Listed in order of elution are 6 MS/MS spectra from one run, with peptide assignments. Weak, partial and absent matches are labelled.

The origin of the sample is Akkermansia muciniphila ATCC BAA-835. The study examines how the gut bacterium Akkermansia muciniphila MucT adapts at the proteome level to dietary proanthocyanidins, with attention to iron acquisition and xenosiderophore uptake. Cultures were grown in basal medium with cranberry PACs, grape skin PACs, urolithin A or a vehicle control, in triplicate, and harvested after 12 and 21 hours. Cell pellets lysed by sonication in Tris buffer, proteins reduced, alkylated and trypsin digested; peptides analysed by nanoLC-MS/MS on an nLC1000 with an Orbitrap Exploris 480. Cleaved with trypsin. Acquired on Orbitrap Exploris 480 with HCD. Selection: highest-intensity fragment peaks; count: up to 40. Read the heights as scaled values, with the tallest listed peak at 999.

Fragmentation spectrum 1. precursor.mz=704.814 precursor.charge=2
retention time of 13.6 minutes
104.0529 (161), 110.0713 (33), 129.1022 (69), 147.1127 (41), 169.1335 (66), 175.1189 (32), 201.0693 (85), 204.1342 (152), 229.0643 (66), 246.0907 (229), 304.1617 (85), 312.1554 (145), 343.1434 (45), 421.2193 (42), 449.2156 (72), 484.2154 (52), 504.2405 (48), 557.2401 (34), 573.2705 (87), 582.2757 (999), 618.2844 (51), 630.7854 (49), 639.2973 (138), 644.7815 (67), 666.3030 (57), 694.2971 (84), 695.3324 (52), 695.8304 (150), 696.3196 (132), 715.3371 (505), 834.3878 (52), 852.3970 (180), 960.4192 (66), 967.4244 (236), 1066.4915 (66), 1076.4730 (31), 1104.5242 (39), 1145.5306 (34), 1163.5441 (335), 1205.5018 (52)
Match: MNPVDHPNGGGEGK, probability 0.99
Modified residues: none
Share of listed intensity explained: 83%
Cleavages seen: 10 of 13
From protein: Large ribosomal subunit protein uL2 (rplB, B2UMT7)
Order taken from the database: G9-E12
Explained peaks:
m/z 147.11: y1
m/z 204.13: y2
m/z 504.24: y6
m/z 618.28: y7
m/z 715.34: y8
m/z 852.40: y9
m/z 967.42: y10
m/z 484.22: y10++
m/z 1066.49: y11
m/z 1163.54: y12
m/z 582.28: y12++
m/z 639.30: y13++
m/z 246.09: b2
m/z 343.14: b3
m/z 557.24: b5
m/z 694.30: b6
m/z 1205.50: b12
m/z 129.10: y1-H2O
m/z 834.39: y9-H2O
m/z 1145.53: y12-H2O
m/z 573.27: y12-H2O++
m/z 630.79: y13-NH3++
m/z 229.06: b2-NH3
m/z 666.30: a6
m/z 312.16: internal PVD
m/z 449.22: internal PVDH
m/z 104.05: imm M
m/z 110.07: imm H

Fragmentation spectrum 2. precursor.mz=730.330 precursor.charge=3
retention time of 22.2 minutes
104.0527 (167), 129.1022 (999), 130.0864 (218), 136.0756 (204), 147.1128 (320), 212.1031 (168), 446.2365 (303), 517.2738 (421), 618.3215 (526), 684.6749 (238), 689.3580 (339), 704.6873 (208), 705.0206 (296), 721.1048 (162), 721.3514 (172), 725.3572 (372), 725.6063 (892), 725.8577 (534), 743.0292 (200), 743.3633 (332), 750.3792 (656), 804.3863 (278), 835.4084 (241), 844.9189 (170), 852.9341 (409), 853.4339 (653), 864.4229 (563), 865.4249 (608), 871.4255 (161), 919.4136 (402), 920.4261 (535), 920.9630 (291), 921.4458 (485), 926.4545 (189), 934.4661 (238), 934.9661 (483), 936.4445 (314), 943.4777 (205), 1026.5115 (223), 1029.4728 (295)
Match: MGESDGMLISADRNPNTN[Ammonia-loss]GAR, probability 0.10; else MGESDGMLISADRNPN[Ammonia-loss]TNGAR, probability 0.10; else MGESDGMLISADRN[Ammonia-loss]PNTNGAR, probability 0.10
The site of the modification is ambiguous.
Explained peaks (best match):
m/z 835.41: y16++
m/z 936.44: y18++
m/z 1029.47: y20++
m/z 104.05: imm M

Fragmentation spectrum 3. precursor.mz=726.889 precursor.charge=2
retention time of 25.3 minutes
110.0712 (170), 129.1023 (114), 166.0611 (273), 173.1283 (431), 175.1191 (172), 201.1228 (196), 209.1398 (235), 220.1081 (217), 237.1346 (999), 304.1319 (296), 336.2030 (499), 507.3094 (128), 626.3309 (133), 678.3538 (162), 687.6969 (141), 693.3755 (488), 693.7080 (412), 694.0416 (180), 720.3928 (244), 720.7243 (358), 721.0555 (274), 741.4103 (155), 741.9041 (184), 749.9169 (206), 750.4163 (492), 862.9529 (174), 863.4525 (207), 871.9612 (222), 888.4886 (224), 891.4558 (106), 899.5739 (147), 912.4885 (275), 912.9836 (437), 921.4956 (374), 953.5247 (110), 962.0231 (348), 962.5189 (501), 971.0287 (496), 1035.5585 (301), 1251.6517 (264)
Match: TVCIFTNQIREK as its M+1 isotope, probability 0.70
Explained peaks:
m/z 888.49: y7
m/z 1035.56: y8
m/z 1251.65: y10
m/z 626.33: y10++
m/z 201.12: b2
m/z 304.13: b3
m/z 129.10: y1-H2O
m/z 173.13: a2

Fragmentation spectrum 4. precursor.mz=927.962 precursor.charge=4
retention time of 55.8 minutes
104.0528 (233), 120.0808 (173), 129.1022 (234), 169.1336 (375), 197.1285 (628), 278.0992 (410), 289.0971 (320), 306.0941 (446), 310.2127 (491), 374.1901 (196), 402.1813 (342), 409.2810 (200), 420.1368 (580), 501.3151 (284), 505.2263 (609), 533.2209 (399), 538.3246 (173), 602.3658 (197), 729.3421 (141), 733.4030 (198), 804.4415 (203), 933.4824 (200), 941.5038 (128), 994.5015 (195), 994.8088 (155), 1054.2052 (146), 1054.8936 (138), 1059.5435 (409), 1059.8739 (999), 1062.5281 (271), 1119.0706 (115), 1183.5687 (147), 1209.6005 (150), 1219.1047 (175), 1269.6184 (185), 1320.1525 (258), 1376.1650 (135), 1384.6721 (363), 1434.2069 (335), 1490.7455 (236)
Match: MC[Propionamide]GGIPVIVETTAENGWKLTAEQFEEAMTPRTK, probability 0.70
Explained peaks:
m/z 501.32: y4
m/z 602.37: y5
m/z 733.40: y6
m/z 804.44: y7
m/z 933.48: y8
m/z 1062.53: y9
m/z 1209.60: y10
m/z 1119.07: y19++
m/z 1183.57: y20++
m/z 1219.10: y21++
m/z 1269.62: y22++
m/z 1320.15: y23++
m/z 1384.67: y24++
m/z 1434.21: y25++
m/z 1490.75: y26++
m/z 1059.54: y28+++
m/z 306.09: b2
m/z 420.14: b4
m/z 533.22: b5
m/z 729.34: b7
m/z 941.50: b9
m/z 129.10: y1-H2O
m/z 1376.17: y24-NH3++
m/z 278.10: a2
m/z 505.23: a5
m/z 169.13: internal PV-CO
m/z 197.13: internal PV
m/z 289.10: internal C[Propionamide]GG
m/z 310.21: internal IPV
m/z 402.18: internal C[Propionamide]GGI
m/z 409.28: internal PVIV
m/z 538.32: internal PVIVE
m/z 104.05: imm M
m/z 120.08: imm F
m/z 1059.87: y28+++ isotope

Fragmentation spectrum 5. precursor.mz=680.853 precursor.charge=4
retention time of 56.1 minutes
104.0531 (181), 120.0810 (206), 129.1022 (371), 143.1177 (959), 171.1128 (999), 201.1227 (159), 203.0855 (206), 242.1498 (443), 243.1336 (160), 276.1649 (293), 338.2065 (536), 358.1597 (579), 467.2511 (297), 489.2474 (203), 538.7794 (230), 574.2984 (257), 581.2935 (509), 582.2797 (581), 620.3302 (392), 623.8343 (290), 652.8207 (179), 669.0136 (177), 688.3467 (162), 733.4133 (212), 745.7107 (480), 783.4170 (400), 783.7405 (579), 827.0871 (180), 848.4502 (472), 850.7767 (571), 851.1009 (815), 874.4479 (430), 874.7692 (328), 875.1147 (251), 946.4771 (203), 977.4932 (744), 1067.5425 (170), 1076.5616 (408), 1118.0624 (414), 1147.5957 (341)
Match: VAAMLTELC[Propionamide]KDVEVAVEDISKETR, probability 0.70
Explained peaks:
m/z 276.16: y2
m/z 620.33: y5
m/z 733.41: y6
m/z 848.45: y7
m/z 977.49: y8
m/z 489.25: y8++
m/z 1076.56: y9
m/z 538.78: y9++
m/z 1147.60: y10
m/z 574.30: y10++
m/z 623.83: y11++
m/z 688.35: y12++
m/z 946.48: y16++
m/z 669.01: y17+++
m/z 1067.54: y18++
m/z 1118.06: y19++
m/z 745.71: y19+++
m/z 783.42: y20+++
m/z 827.09: y21+++
m/z 850.78: y22+++
m/z 874.45: y23+++
m/z 171.11: b2
m/z 242.15: b3
m/z 143.12: a2
m/z 201.12: internal IS
m/z 203.09: internal AM
m/z 243.13: internal EL
m/z 358.16: internal EDI
m/z 104.05: imm M

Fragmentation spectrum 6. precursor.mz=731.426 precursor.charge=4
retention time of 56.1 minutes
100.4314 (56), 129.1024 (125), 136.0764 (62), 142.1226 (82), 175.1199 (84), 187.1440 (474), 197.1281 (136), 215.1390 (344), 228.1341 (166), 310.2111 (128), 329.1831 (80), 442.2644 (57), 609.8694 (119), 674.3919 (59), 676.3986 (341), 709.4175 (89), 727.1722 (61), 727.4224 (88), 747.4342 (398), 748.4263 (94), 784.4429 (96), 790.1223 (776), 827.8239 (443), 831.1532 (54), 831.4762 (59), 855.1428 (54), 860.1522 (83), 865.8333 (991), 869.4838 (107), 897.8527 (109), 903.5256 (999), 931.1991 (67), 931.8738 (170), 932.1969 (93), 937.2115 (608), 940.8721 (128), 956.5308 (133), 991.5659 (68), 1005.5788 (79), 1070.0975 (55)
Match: ITLNLQNVPLREALEYVARASGLILR, probability 0.90
Modified residues: none
Share of listed intensity explained: 80%
Cleavages seen: 11 of 25
Order taken from the database: P9-L14, Y16-L25
Explained peaks:
m/z 175.12: y1
m/z 609.87: y11++
m/z 674.39: y12++
m/z 676.40: y18+++
m/z 709.42: y19+++
m/z 747.43: y20+++
m/z 790.12: y21+++
m/z 827.82: y22+++
m/z 865.83: y23+++
m/z 903.53: y24+++
m/z 937.21: y25+++
m/z 215.14: b2
m/z 442.26: b4
m/z 1005.58: y18-NH3++
m/z 197.13: b2-H2O
m/z 310.21: b3-H2O
m/z 187.14: a2
m/z 727.17: precursor-NH3++++
m/z 228.13: internal LN
m/z 329.18: internal TLN
m/z 136.08: imm Y
m/z 727.42: precursor-NH3++++ isotope